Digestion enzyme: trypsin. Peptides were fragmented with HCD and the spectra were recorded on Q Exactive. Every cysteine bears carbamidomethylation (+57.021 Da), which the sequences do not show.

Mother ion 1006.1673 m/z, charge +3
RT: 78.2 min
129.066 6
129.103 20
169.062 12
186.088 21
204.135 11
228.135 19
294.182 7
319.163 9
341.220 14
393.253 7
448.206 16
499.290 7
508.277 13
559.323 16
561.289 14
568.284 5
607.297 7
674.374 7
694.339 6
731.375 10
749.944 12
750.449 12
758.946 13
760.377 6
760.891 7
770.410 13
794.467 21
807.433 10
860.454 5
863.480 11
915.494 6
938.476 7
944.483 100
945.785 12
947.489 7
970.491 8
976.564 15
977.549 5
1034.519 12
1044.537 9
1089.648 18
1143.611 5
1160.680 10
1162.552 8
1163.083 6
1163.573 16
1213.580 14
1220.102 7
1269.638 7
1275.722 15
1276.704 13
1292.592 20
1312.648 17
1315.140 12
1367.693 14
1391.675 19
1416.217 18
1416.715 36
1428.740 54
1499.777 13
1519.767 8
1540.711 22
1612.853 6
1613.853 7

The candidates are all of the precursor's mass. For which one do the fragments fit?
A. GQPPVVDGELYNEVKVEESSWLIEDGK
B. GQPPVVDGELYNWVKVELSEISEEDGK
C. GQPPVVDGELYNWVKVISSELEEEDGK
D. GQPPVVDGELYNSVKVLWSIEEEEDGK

Result: A, GQPPVVDGELYNEVKVEESSWLIEDGK.

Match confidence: very strong, 99%
Fragment ions:
y25²⁺ iso1 1416.72
b2 186.09
y11 1292.59
y1-H2O 129.10
y12 1391.68
y25²⁺ 1416.22
y4 448.21
y10 1163.57
y5 561.29
y24²⁺ 1367.69
PPVVD internal 508.28
b2-NH3 169.06
y9 1034.52
y2 204.14
y3 319.16
y20²⁺ 1162.55
y13 1519.77
y21²⁺ 1220.10
y6 674.37
PPV internal 294.18
y8 947.49
y22²⁺ 1269.64
PPVV internal 393.25
b21-H2O²⁺ 1163.08
y13²⁺ 760.38
y7 860.45